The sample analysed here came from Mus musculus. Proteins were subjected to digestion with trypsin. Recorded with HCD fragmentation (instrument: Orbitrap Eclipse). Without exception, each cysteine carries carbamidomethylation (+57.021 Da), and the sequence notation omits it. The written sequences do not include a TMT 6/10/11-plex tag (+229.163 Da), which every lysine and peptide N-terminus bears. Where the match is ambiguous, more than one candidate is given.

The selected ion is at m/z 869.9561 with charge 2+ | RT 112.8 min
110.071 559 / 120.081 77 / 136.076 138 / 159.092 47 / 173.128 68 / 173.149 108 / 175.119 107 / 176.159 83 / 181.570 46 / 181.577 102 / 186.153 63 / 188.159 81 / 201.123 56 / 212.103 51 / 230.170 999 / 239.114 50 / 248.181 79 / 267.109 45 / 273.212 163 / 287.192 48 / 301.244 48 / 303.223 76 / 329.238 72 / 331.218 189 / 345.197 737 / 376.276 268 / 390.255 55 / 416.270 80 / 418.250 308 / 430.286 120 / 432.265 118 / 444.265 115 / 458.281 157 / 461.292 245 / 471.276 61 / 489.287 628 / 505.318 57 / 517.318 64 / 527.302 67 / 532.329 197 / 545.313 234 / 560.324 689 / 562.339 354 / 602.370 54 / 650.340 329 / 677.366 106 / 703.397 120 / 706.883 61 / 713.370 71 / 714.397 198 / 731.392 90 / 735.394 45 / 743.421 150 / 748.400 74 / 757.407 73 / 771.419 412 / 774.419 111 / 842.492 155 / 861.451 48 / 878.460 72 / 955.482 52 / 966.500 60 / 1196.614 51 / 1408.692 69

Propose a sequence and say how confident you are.
DISWFSPN[+0.9840]GEK - very high, 99%

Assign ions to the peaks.
376.276 → y1
505.318 → y2
562.339 → y3
677.366 → y4
774.419 → y5
861.451 → y6
345.197 → b1
458.281 → b2
545.313 → b3
731.392 → b4
878.460 → b5
527.302 → b3-H2O
430.286 → a2
517.318 → a3
703.397 → a4
120.081 → Imm-F
159.092 → Imm-W
230.170 → whole tag

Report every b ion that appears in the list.
b1, b2, b3, b4 and b5.

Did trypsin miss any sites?
There are none.

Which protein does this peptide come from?
Neural cell adhesion molecule 1 (Ncam1, P13595), residues 51 to 61.